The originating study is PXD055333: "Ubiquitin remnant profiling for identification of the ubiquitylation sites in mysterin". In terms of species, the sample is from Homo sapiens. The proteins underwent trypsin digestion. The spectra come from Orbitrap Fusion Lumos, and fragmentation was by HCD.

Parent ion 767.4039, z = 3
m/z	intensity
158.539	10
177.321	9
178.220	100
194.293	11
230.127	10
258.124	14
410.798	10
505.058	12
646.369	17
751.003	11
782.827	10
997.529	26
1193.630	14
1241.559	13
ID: AWLK[+114.0429]EHVEPVFGFPQFVR
Probability correct: 0.60
Could also be: something else (0.40)
Marked peaks: 997.529: y8, 646.369: y5, 258.124: b2, 1193.630: y10, 230.127: a2